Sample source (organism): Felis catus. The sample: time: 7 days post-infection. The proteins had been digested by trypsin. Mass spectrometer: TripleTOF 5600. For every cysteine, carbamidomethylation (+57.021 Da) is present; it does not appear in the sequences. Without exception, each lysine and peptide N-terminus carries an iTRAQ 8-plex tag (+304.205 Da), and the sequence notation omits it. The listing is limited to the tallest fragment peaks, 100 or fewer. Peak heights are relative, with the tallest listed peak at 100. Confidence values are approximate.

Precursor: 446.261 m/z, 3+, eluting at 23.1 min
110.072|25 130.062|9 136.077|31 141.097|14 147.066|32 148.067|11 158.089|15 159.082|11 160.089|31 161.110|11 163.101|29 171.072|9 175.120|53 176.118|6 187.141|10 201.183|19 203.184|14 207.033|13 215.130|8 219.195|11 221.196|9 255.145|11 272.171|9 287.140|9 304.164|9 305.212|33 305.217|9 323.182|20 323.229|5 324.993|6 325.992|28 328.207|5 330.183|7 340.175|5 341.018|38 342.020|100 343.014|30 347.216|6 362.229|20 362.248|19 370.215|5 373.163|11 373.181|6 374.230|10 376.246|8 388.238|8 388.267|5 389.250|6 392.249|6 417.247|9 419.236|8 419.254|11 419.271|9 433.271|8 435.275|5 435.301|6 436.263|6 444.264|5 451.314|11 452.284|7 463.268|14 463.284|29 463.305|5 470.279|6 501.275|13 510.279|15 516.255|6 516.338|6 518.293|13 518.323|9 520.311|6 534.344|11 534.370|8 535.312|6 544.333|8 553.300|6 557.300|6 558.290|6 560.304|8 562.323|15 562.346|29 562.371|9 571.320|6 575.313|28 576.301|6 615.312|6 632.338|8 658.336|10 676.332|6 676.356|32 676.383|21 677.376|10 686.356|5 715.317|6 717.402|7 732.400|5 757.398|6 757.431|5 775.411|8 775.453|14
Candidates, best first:
1) GTVVTGTLER	0.99
Formula: C50[13C]7H101N16[15N]O19
Matched intensity: 23%
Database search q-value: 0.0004
Protein match: Elongation factor Tu (TUFM, A0ABI7Z494)
Residues: 543-552
Taxon: Felis catus
Order taken from the database: none
Marked peaks: 175.120 = y1, 287.140 = y2-NH3, 304.164 = y2, 305.212 = cleaved tag, 362.229 = b1, 417.247 = y3, 463.284 = b2, 501.275 = y4-NH3, 518.293 = y4, 544.333 = b3-H2O, 557.300 = y5-H2O, 558.290 = y5-NH3, 562.346 = b3, 575.313 = y5, 676.356 = y6, 757.431 = y7-H2O